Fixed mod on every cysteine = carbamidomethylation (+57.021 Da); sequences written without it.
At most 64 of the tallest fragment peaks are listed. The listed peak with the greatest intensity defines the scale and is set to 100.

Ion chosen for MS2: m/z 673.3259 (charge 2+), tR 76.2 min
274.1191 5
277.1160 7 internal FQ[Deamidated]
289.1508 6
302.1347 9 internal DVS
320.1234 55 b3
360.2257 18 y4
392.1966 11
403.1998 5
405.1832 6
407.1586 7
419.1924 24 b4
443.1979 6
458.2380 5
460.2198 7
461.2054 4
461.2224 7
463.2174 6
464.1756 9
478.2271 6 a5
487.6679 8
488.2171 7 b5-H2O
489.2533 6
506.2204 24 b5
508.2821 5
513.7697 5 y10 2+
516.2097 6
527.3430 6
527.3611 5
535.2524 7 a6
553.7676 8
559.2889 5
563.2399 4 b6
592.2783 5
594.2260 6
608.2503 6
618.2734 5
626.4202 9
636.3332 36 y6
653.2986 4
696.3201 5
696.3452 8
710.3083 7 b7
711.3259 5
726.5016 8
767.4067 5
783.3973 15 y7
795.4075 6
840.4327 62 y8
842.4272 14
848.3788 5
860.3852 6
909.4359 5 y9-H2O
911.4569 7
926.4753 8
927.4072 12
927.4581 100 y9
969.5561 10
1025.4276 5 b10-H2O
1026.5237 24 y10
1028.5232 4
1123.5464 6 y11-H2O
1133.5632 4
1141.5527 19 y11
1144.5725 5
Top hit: GFDVSGFFQ[Deamidated]GVGK - 0.98
Mods: deamidation on Q9
Chemical formula: C63H88N14O19
Monoisotopic mass: 1344.6350 Da
Precursor error: +1.7 ppm
Bond coverage: 7 of 12
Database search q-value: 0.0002
Protein match: TonB-linked outer membrane protein, SusC/RagA family (SAMN05444388_102376, A0A1M5J463)
Observed mass: 1344.637 Da
Order taken from the database: G1-F2, F8-Q9, G10-K13

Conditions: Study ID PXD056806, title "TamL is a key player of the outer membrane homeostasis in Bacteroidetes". Taxonomy: Flavobacterium johnsoniae. Conditions of this sample: medium: CYE medium. Proteolytic enzyme: trypsin. Acquisition was done on timsTOF Pro.